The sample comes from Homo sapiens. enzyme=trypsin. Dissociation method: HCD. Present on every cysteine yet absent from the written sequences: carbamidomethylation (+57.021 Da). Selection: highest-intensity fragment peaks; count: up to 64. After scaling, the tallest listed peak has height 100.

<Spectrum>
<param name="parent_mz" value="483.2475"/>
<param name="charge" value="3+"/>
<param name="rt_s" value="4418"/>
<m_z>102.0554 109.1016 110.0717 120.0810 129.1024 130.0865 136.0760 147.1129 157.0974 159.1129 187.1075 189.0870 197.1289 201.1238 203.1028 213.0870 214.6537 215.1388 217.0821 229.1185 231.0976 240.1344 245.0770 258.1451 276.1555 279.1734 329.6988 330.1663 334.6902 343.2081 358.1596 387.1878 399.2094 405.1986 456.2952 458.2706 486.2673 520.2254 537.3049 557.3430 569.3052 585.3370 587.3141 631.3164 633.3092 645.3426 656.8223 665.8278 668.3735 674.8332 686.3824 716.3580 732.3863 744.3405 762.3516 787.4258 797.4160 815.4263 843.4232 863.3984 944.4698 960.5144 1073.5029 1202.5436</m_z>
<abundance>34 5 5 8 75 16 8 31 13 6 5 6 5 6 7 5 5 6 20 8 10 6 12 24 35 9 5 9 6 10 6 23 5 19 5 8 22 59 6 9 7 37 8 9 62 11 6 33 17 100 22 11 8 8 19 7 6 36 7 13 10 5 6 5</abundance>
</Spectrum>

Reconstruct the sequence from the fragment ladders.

Taking the precursor at m/z 483.2475 with its charge of 3+, we get a neutral mass of 1446.721 Da.

y ions, from the C-terminus, starting at water plus a proton (19.018):
y1 147.1129: +128.0951 = K
y2 276.1555: +129.0426 = E
y3 405.1986: +129.0431 = E
y4 520.2254: +115.0268 = D
y5 633.3092: +113.0838 = L/I
y6 762.3516: +129.0424 = E
y7 863.3984: +101.0468 = T
Whole peptide (MH+) minus the last y ion: 584.33 = a stretch that the mass alone does not identify

b ladder, read from the N-terminal end, beginning with a proton (1.007):
b2 187.1075: +186.1002 = a gap (could be S + V, in either order)
b3 343.2081: +156.1006 = R
b4 456.2952: +113.0871 = L/I
b5 585.3370: +129.0418 = E
b6 686.3824: +101.0454 = T
b7 815.4263: +129.0439 = E

Putting the steps together: <186.1002>RLETELDEEK. This is not a full sequence. L stands for leucine or isoleucine, which have the same mass.

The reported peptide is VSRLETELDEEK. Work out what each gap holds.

The gap of 186.1002 is VS, calculated 186.100.
The peptide's calculated mass is 1446.720 Da.

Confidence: near certain, 99%
Peak assignments: 102.06 -> imm(E), 129.10 -> y1-H2O, 130.09 -> y1-NH3, 147.11 -> y1, 159.11 -> a2, 187.11 -> b2, 201.12 -> internal-LD-CO, 203.10 -> y3^2, 213.09 -> internal-ET-H2O, 217.08 -> internal-DE-CO, 229.12 -> internal-LD, 231.10 -> internal-ET, 245.08 -> internal-DE, 258.15 -> y2-H2O, 276.16 -> y2, 334.69 -> b6-H2O^2, 343.21 -> b3, 358.16 -> internal-ELD, 387.19 -> y3-H2O, 399.21 -> b7-H2O^2, 405.20 -> y3, 456.30 -> b4, 486.27 -> internal-SRLE, 520.23 -> y4, 557.34 -> a5, 585.34 -> b5, 631.32 -> y10^2, 633.31 -> y5, 665.83 -> y11-H2O^2, 668.37 -> b6-H2O, 674.83 -> y11^2, 686.38 -> b6, 744.34 -> y6-H2O, 762.35 -> y6, 787.43 -> a7, 797.42 -> b7-H2O, 815.43 -> b7, 863.40 -> y7